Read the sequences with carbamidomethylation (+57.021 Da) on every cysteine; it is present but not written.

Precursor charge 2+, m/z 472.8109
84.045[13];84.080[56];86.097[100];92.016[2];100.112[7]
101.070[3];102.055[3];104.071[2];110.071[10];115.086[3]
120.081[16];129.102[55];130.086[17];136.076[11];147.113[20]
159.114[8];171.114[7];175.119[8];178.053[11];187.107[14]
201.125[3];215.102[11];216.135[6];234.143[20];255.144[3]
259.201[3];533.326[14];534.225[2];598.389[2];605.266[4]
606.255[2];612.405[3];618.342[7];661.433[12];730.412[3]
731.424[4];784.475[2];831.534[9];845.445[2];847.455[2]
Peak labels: 84.080 = imm(K-NH3) | 86.097 = imm(L/I) | 129.102 = y1-H2O | 130.086 = y1-NH3 | 147.113 = y1 | 159.114 = int(VS-CO) | 171.114 = b2 | 187.107 = int(VS) | 201.125 = int(SL) | 216.135 = y2-H2O | 234.143 = y2 | 533.326 = y5 | 612.405 = b6 | 661.433 = y6 | 831.534 = y8
Interpretation: LGLKSLVSK
Probability: 99%
Not ruled out: nothing close
Mods: none | Theoretical neutral mass: 943.6066 Da | Mass error: +0.7 ppm | Bond coverage: 7 of 8 | Measured neutral mass: 943.607 Da | Order not fixed by the main ion series: S5-L6

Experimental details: The sample analysed here came from Mus musculus. Recorded for this sample: material: neural progenitor cells (CD133+CD24–), lateral ganglionic eminence; genotype: Tet-on H2B-GFP transgenic; treatment: doxycycline pulse at E9.5; time: embryonic day 17.5. Cleaved with trypsin. Acquired on Q Exactive.